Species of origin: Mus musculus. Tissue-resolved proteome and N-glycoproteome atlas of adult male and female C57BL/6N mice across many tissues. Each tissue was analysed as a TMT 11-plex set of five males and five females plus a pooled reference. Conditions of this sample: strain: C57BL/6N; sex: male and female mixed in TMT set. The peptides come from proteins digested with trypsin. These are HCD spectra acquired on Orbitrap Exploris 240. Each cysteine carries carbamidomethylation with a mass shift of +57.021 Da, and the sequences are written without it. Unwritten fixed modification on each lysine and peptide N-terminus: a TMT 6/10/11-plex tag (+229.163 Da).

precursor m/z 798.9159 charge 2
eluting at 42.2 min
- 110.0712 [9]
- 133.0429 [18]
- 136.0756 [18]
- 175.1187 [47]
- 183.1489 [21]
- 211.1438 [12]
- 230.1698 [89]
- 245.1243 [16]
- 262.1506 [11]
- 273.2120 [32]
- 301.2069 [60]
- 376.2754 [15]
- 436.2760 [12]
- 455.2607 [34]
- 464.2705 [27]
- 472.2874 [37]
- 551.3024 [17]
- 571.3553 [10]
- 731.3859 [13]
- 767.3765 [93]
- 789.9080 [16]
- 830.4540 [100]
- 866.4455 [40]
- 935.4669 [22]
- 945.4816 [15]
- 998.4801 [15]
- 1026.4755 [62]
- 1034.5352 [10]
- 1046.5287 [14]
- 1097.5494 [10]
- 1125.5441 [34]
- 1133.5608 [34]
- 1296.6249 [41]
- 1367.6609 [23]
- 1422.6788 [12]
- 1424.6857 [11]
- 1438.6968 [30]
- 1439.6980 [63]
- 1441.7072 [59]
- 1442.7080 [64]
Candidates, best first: {"AYSTDVCVPISR": 0.99}
Calculated monoisotopic mass: 1595.8180 Da
Mass error: -0.5 ppm
Intensity explained: 75%
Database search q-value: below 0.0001
Source protein: Probable D-lactate dehydrogenase, mitochondrial (Ldhd, Q7TNG8)
Position in protein: 363-374
Observed mass: 1595.817 Da
Assignments:
133.04: imm(C(cam))
136.08: imm(Y)
175.12: y_1
183.15: PI-CO internal
211.14: PI internal
230.17: intact tag
245.12: y_2-NH3
262.15: y_2
273.21: a_1
301.21: b_1
436.28: a_2
455.26: y_4-NH3
464.27: b_2
472.29: y_4
551.30: b_3
571.36: y_5
731.39: y_6
767.38: b_5
789.91: p-H2O²⁺
830.45: y_7
866.45: b_6
945.48: y_8
998.48: a_7
1026.48: b_7
1046.53: y_9
1097.55: a_8
1125.54: b_8
1133.56: y_10
1296.62: y_11